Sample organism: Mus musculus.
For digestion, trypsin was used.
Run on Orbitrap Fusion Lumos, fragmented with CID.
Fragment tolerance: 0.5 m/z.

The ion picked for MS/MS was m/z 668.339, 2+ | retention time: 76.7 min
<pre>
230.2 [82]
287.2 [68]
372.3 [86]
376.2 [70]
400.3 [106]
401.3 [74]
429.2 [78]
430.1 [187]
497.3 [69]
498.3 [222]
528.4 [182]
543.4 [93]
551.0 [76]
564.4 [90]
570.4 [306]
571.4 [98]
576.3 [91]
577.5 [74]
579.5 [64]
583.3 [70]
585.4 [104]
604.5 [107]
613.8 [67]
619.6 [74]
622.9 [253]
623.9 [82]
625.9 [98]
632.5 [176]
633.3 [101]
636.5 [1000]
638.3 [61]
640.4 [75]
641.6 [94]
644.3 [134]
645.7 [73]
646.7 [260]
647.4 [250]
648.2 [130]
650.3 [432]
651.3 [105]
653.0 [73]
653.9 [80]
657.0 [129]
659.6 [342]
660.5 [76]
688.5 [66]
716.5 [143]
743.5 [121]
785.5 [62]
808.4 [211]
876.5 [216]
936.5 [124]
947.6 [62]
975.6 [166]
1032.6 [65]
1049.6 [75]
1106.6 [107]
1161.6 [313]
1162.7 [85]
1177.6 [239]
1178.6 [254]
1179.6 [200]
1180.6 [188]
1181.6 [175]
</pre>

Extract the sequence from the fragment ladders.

The precursor at m/z 668.339 with charge 2+ has a neutral mass of 1334.663 Da.

The y series is read from the C-terminus and starts from water plus a proton (19.018):
y? 808.4: +789.4 = residues not identified by this step
y? 936.5: +128.1 = Q
y? 1049.6: +113.1 = L/I
How far from the last y ion to MH+? 286.1 = G with the terminal +229.16

b series read N-terminus first; origin at a proton (1.007):
b2 400.3: +399.3 = a gap that could be A + V, or G + L/I, after taking off the terminal +229.16
b3 528.4: +128.1 = Q
b4 585.4: +57.0 = G
b5 716.5: +131.1 = M
b6 876.5: +160.0 = C(+57.02)
b7 975.6: +99.1 = V
b? 1161.6: +186.0 = a gap that could be W, or A + D, or E + G, or S + V
Final b -> MH+ less water: 156.1 = R

Result: (+229.16)-GLQGMC(+57.02)V<186.0>R, incomplete where a mass is shown. L = Leu or Ile.

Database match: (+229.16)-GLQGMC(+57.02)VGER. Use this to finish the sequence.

Gap 186.0 -> GE (186.064)
The peptide's calculated mass is 1334.664 Da.

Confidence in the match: very high, 99%
Labelled peaks:
376.2	y6^2+
808.4	y7
936.5	y8
1049.6	y9
400.3	b2
528.4	b3
585.4	b4
716.5	b5
876.5	b6
975.6	b7
1161.6	b9
372.3	a2
688.5	a5
947.6	a7
659.6	p-H2O^2+
1162.7	b9 M+1